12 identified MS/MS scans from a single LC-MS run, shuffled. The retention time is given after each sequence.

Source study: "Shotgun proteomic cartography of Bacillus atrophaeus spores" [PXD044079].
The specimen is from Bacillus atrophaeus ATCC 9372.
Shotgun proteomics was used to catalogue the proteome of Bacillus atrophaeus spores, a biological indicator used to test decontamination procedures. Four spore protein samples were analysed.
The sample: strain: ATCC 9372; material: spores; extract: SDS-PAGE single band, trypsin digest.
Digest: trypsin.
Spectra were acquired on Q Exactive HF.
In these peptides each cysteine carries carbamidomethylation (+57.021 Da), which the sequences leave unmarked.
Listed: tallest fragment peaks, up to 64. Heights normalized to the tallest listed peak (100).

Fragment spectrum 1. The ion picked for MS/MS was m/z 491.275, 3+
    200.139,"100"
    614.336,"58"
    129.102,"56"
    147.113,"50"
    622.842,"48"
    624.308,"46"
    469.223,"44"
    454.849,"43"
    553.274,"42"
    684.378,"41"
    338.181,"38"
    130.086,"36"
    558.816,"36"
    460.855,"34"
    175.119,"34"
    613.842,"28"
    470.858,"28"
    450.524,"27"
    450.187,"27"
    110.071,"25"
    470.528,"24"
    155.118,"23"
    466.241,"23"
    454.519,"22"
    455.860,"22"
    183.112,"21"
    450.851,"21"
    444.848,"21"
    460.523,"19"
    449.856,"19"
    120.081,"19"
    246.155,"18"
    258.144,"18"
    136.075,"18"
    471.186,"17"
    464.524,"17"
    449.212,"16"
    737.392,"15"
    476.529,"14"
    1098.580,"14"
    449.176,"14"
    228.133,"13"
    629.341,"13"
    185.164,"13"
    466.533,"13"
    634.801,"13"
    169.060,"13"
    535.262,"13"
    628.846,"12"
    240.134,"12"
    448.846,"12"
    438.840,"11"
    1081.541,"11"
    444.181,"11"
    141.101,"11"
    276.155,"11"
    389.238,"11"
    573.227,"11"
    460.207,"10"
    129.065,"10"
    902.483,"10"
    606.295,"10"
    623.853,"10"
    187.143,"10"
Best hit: NIQTIVREELEK
Posterior probability: 99%
Explained peaks: 129.102 [y1-H2O]; 130.086 [y1-NH3]; 147.113 [y1]; 200.139 [a2]; 228.133 [b2]; 258.144 [y2-H2O]; 276.155 [y2]; 338.181 [b3-H2O]; 389.238 [y3]; 558.816 [y9(2+)]; 613.842 [y10-H2O(2+)]; 614.336 [y10-NH3(2+)]; 622.842 [y10(2+)]; 902.483 [y7]
RT: 81.0 min

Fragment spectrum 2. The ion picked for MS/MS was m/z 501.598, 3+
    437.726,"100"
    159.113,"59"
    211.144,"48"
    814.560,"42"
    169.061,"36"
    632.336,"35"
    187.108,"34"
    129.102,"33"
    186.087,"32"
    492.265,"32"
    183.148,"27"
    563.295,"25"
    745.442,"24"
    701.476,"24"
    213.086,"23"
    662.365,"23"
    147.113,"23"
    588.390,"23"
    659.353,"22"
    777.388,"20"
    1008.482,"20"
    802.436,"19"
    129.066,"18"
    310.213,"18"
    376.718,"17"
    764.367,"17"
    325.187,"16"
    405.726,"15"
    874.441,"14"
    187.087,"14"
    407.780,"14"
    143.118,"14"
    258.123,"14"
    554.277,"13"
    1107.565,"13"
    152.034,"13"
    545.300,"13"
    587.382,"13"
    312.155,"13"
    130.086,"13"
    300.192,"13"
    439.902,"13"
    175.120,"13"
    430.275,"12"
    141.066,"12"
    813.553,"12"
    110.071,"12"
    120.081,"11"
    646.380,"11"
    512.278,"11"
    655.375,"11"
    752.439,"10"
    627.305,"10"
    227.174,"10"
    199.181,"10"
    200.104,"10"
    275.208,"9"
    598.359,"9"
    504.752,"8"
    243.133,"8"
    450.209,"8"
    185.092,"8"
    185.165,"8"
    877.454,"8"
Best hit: GQPLVMIHDHVEK
Posterior probability: 99%
Explained peaks: 110.071 [imm(H)]; 129.102 [y1-H2O]; 130.086 [y1-NH3]; 147.113 [y1]; 169.061 [b2-NH3]; 186.087 [b2]; 439.902 [y11(3+)]; 504.752 [y8(2+)]; 512.278 [y4]; 554.277 [y9(2+)]; 627.305 [y5]; 659.353 [y11(2+)]; 764.367 [y6]; 877.454 [y7]; 1008.482 [y8]; 1107.565 [y9]
RT: 46.1 min

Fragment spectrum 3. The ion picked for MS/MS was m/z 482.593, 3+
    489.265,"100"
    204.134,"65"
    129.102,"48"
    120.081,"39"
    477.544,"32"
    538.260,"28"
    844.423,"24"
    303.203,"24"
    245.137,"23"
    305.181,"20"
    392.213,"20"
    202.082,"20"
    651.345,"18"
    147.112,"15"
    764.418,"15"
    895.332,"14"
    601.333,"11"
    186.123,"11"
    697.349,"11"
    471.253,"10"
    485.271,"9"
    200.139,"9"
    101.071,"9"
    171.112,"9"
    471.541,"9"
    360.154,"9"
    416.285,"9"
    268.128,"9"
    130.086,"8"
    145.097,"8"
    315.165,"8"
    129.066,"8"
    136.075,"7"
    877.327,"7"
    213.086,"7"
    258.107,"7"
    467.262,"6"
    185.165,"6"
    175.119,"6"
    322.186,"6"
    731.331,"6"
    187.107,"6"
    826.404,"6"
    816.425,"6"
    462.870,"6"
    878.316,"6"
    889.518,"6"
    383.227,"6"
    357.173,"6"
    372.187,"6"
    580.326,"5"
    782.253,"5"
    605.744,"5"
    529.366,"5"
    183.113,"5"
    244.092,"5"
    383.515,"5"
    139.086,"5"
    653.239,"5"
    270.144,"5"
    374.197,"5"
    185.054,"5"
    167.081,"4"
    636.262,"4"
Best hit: DQKLPDFIPSTGK
Posterior probability: 99%
Explained peaks: 101.071 [imm(Q)]; 120.081 [imm(F)]; 129.102 [y1-H2O]; 130.086 [y1-NH3]; 147.112 [y1]; 186.123 [y2-H2O]; 187.107 [y2-NH3]; 204.134 [y2]; 213.086 [PD internal]; 244.092 [b2]; 245.137 [y5(2+)]; 305.181 [y3]; 360.154 [PDF internal]; 372.187 [b3]; 392.213 [y4]; 467.262 [b4-H2O]; 471.253 [y5-H2O]; 485.271 [b4]; 489.265 [y5]; 697.349 [b6]; 816.425 [a7]; 826.404 [b7-H2O]; 844.423 [b7]
RT: 81.4 min

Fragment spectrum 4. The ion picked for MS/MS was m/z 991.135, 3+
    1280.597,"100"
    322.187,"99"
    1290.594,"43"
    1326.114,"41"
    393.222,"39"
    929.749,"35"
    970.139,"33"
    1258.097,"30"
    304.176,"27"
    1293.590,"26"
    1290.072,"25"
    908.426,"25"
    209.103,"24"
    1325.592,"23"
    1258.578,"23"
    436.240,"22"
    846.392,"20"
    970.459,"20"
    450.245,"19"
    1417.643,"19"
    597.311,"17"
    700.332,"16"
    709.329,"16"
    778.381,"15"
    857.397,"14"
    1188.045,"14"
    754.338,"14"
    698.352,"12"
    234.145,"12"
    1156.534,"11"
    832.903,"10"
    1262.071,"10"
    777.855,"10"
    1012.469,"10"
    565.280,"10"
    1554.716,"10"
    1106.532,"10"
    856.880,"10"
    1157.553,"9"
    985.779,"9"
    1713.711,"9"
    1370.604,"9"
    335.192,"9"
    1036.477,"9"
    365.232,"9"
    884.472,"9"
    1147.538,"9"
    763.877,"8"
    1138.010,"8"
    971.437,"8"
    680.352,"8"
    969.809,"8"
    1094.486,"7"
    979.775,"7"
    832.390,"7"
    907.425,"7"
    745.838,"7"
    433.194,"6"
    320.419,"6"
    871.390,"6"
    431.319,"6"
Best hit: AIHAGFTSVM(ox)IDASHHPFEENVETTSK
Posterior probability: 99%
Explained peaks: 209.103 [HA internal]; 234.145 [y2]; 304.176 [b3-H2O]; 322.187 [b3]; 335.192 [y3]; 393.222 [b4]; 433.194 [ASHH internal]; 436.240 [y4]; 450.245 [b5]; 565.280 [y5]; 597.311 [b6]; 680.352 [b7-H2O]; 698.352 [b7]; 700.332 [b14-H2O(2+)]; 709.329 [b14(2+)]; 777.855 [y13(2+)]; 778.381 [y7]; 846.392 [b16(2+)]; 856.880 [y15(2+)]; 884.472 [b9]; 907.425 [y8]; 929.749 [y25(3+)]; 1036.477 [y9]; 1188.045 [y21(2+)]; 1280.597 [y11]; 1290.072 [y23(2+)]; 1325.592 [y24(2+)]; 1417.643 [y12]; 1554.716 [b15]
RT: 71.6 min

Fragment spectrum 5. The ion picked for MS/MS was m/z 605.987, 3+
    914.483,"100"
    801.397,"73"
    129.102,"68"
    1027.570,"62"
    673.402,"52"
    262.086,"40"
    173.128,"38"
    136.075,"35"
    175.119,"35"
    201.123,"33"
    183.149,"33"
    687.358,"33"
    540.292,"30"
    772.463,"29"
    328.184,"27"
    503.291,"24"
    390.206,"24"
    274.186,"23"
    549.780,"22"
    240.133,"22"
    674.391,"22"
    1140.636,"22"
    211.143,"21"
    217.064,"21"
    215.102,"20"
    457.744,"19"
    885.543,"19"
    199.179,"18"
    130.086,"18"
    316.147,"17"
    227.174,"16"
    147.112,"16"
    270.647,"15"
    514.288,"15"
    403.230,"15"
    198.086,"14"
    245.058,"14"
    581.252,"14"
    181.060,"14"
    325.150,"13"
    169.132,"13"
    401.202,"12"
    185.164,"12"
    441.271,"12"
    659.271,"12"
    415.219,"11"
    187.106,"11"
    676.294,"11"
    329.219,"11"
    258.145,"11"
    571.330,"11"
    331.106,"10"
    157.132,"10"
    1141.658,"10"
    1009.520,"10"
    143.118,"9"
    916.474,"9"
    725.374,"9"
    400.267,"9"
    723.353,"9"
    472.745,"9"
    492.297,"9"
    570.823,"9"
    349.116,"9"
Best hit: M(ox)NSIDVIILNFHEVR
Posterior probability: 99%
Explained peaks: 175.119 [y1]; 198.086 [b2-CH4SO]; 245.058 [b2-NH3]; 262.086 [b2]; 270.647 [y4(2+)]; 274.186 [y2]; 316.147 [SID internal]; 328.184 [IDV internal]; 331.106 [b3-H2O]; 349.116 [b3]; 401.202 [y6(2+)]; 403.230 [y3]; 415.219 [SIDV internal]; 441.271 [IDVI internal]; 457.744 [y7(2+)]; 514.288 [y8(2+)]; 540.292 [y4]; 570.823 [y9(2+)]; 571.330 [y9(2+)+i]; 659.271 [b6-NH3]; 676.294 [b6]; 687.358 [y5]; 801.397 [y6]; 914.483 [y7]; 1027.570 [y8]; 1140.636 [y9]
RT: 107.6 min

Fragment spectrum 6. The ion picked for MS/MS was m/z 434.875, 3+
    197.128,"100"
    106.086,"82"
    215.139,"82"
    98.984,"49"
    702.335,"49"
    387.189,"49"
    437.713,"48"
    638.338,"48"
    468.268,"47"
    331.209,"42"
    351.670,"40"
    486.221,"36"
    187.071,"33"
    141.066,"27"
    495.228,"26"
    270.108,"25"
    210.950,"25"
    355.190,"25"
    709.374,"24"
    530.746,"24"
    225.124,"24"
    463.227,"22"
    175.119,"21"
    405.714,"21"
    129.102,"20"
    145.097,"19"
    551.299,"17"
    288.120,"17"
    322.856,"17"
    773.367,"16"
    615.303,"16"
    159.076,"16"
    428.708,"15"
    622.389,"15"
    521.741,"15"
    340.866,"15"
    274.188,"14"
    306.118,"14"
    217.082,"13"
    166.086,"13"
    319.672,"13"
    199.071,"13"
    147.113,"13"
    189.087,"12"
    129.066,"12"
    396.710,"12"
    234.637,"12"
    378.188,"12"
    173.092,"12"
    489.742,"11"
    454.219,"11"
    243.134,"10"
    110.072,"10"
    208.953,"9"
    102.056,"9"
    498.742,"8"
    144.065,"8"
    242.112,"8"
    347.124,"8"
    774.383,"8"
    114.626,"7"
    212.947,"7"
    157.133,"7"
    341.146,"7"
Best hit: ELADTASM(ox)HGVR
Posterior probability: 99%
Explained peaks: 102.056 [a1]; 110.072 [imm(H)]; 141.066 [AS-H2O internal]; 145.097 [TA-CO internal]; 159.076 [AS internal]; 173.092 [TA internal]; 175.119 [y1]; 187.071 [AD internal]; 189.087 [DT-CO internal]; 199.071 [DT-H2O internal]; 215.139 [a2]; 217.082 [DT internal]; 225.124 [b2-H2O]; 234.637 [y4(2+)]; 243.134 [b2]; 270.108 [ADT-H2O internal]; 274.188 [y2]; 288.120 [ADT internal]; 319.672 [y6-CH4SO(2+)]; 331.209 [y3]; 351.670 [y6(2+)]; 355.190 [y7-CH4SO(2+)]; 378.188 [y7-H2O(2+)]; 387.189 [y7(2+)]; 405.714 [y8-CH4SO(2+)]; 428.708 [y8-H2O(2+)]; 437.713 [y8(2+)]; 463.227 [y9-CH4SO(2+)]; 468.268 [y4]; 486.221 [y9-H2O(2+)]; 495.228 [y9(2+)]; 521.741 [y10-H2O(2+)]; 530.746 [y10(2+)]; 615.303 [y5]; 638.338 [y6-CH4SO]; 702.335 [y6]; 709.374 [y7-CH4SO]; 773.367 [y7]
RT: 27.0 min

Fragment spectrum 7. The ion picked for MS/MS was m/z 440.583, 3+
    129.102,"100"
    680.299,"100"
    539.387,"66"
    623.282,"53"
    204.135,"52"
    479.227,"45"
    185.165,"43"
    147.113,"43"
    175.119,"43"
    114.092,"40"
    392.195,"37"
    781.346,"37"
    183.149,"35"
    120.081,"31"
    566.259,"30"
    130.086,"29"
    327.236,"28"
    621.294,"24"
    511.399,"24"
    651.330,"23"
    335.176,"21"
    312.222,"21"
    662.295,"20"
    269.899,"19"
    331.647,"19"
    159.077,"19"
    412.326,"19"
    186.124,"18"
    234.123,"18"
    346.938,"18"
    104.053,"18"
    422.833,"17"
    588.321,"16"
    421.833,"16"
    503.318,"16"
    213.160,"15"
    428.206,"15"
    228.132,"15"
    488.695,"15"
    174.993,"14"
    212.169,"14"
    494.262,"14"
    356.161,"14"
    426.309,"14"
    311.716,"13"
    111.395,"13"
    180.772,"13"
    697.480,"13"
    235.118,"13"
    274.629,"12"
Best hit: KVVIVTGGSSGMGK
Posterior probability: 99%
Explained peaks: 104.053 [imm(M)]; 129.102 [y1-H2O]; 130.086 [y1-NH3]; 147.113 [y1]; 159.077 [TG internal]; 185.165 [VI-CO internal]; 186.124 [y2-H2O]; 204.135 [y2]; 213.160 [VI internal]; 274.629 [y6-H2O(2+)]; 311.716 [b6-H2O(2+)]; 327.236 [b3]; 331.647 [y8-H2O(2+)]; 335.176 [y3]; 392.195 [y4]; 479.227 [y5]; 511.399 [a5]; 539.387 [b5]; 566.259 [y6]; 623.282 [y7]; 662.295 [y8-H2O]; 680.299 [y8]; 781.346 [y9]
RT: 35.6 min

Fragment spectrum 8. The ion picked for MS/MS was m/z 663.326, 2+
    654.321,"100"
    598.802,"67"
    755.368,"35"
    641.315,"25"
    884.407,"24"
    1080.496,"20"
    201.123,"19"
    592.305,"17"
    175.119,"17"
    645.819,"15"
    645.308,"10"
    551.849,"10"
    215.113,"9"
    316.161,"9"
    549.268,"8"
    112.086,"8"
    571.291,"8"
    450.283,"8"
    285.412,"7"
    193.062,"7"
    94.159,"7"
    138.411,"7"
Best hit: EVGREYGTTTGR
Posterior probability: 99%
Explained peaks: 112.086 [imm(R-NH3)]; 175.119 [y1]; 201.123 [a2]; 215.113 [y2-NH3]; 316.161 [y3-NH3]; 549.268 [y10(2+)]; 571.291 [b5]; 592.305 [y6]; 598.802 [y11(2+)]; 654.321 [parent-H2O(2+)]; 755.368 [y7]; 884.407 [y8]; 1080.496 [y10-NH3]
RT: 20.4 min

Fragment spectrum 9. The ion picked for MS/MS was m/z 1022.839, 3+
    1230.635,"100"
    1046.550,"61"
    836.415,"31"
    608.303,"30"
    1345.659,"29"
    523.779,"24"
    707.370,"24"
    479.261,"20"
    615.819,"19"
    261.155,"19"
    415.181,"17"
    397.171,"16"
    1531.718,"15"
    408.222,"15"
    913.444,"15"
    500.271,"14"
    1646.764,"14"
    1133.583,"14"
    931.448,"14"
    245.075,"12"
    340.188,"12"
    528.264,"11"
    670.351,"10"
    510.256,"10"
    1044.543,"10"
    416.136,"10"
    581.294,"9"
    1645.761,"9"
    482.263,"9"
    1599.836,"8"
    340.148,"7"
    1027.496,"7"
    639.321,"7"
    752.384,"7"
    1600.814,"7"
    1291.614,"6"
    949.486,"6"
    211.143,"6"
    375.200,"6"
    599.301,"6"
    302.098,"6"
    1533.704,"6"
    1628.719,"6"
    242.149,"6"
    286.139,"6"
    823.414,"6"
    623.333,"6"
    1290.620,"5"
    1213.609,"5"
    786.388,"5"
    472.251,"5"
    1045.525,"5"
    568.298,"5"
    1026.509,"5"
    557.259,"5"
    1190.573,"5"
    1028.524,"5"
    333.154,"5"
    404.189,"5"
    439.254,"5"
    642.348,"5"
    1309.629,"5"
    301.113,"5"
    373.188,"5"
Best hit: EDLGIAANFLYTLNGEDPSPIEVEAFNK
Posterior probability: 99%
Explained peaks: 211.143 [PI internal]; 242.149 [GIA internal]; 245.075 [b2]; 261.155 [y2]; 286.139 [DLG internal]; 301.113 [NGE internal]; 302.098 [GED internal]; 333.154 [ANF internal]; 340.148 [b3-H2O]; 340.188 [PIE internal]; 375.200 [NFL internal]; 397.171 [b4-H2O]; 404.189 [AANF internal]; 408.222 [y3]; 415.181 [b4]; 439.254 [PIEV internal]; 479.261 [y4]; 500.271 [a5]; 510.256 [b5-H2O]; 523.779 [y9(2+)]; 528.264 [b5]; 568.298 [PIEVE internal]; 581.294 [b6-H2O]; 599.301 [b6]; 608.303 [y5]; 615.819 [y11(2+)]; 623.333 [PSPIEV internal]; 707.370 [y6]; 836.415 [y7]; 913.444 [b9-H2O]; 931.448 [b9]; 949.486 [y8]; 1026.509 [b10-H2O]; 1027.496 [b10-NH3]; 1028.524 [y9-H2O]; 1044.543 [b10]; 1046.550 [y9]; 1133.583 [y10]; 1190.573 [b11-NH3]; 1213.609 [y11-NH3]; 1230.635 [y11]; 1290.620 [b12-H2O]; 1291.614 [b12-NH3]; 1345.659 [y12]; 1531.718 [y14]; 1628.719 [y15-NH3]; 1645.761 [y15]; 1646.764 [y15+i]
RT: 122.5 min

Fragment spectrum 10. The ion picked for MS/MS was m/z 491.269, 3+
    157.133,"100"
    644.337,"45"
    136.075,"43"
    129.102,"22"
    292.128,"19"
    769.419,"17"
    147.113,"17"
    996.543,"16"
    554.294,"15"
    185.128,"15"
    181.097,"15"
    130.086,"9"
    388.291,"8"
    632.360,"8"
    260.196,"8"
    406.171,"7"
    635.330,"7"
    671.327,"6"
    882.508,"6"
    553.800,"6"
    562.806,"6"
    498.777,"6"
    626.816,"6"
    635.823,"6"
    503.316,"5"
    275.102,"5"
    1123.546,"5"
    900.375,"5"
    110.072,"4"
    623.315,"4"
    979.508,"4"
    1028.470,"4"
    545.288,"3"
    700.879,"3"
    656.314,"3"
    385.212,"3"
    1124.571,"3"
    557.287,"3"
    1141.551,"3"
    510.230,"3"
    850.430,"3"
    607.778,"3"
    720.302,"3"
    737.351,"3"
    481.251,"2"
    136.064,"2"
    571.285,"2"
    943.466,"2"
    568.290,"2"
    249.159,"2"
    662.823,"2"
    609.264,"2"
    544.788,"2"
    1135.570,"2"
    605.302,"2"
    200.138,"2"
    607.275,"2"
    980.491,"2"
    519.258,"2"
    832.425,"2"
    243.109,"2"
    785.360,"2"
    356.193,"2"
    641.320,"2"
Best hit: AIYQNLHEDKLK
Posterior probability: 99%
Explained peaks: 110.072 [imm(H)]; 129.102 [y1-H2O]; 130.086 [y1-NH3]; 136.075 [imm(Y)]; 147.113 [y1]; 157.133 [a2]; 185.128 [b2]; 243.109 [QN internal]; 260.196 [y2]; 292.128 [YQ internal]; 356.193 [QNL internal]; 385.212 [y6(2+)]; 388.291 [y3]; 406.171 [YQN internal]; 498.777 [y8(2+)]; 503.316 [y4]; 510.230 [HEDK internal]; 519.258 [IYQN internal]; 553.800 [y9-H2O(2+)]; 554.294 [y9-NH3(2+)]; 562.806 [y9(2+)]; 632.360 [y5]; 635.330 [y10-H2O(2+)]; 635.823 [y10-NH3(2+)]; 644.337 [y10(2+)]; 700.879 [y11(2+)]; 769.419 [y6]; 882.508 [y7]; 996.543 [y8]
RT: 39.0 min

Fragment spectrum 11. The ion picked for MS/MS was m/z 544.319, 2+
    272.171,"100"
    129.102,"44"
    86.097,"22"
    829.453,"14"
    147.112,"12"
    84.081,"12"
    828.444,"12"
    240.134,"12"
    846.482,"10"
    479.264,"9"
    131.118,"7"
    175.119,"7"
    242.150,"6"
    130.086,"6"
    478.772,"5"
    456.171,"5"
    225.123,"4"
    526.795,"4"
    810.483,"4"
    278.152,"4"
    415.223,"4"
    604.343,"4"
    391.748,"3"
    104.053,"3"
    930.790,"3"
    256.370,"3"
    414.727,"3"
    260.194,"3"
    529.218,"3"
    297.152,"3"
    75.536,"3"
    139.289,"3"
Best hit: LQNKVNLMK
Posterior probability: 99%
Explained peaks: 84.081 [imm(K-NH3)]; 86.097 [imm(L/I)]; 104.053 [imm(M)]; 129.102 [y1-H2O]; 130.086 [y1-NH3]; 147.112 [y1]; 225.123 [b2-NH3]; 242.150 [b2]; 278.152 [y2]; 479.264 [y8-NH3(2+)]; 604.343 [y5]; 810.483 [b7]; 829.453 [y7-NH3]; 846.482 [y7]
RT: 32.6 min

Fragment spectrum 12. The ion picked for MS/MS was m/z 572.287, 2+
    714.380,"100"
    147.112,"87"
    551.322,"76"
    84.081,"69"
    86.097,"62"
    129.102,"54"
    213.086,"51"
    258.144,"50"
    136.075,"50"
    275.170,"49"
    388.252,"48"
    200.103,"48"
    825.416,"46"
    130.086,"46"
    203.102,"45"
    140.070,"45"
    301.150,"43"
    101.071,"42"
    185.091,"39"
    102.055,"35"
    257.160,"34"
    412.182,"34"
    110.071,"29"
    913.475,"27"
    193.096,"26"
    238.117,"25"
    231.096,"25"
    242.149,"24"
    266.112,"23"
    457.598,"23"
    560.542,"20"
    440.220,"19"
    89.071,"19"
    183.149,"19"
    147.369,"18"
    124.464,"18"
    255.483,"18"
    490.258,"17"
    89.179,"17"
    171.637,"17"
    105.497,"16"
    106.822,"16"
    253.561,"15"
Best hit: ETAQYYLQK
Posterior probability: 99%
Explained peaks: 84.081 [imm(K-NH3)]; 86.097 [imm(L/I)]; 101.071 [imm(Q)]; 102.055 [a1]; 129.102 [y1-H2O]; 130.086 [y1-NH3]; 136.075 [imm(Y)]; 147.112 [y1]; 200.103 [AQ internal]; 203.102 [a2]; 213.086 [b2-H2O]; 231.096 [b2]; 242.149 [LQ internal]; 257.160 [y2-H2O]; 258.144 [y2-NH3]; 275.170 [y2]; 301.150 [TAQ internal]; 388.252 [y3]; 412.182 [b4-H2O]; 551.322 [y4]; 714.380 [y5]; 825.416 [y6-NH3]; 913.475 [y7]
RT: 48.7 min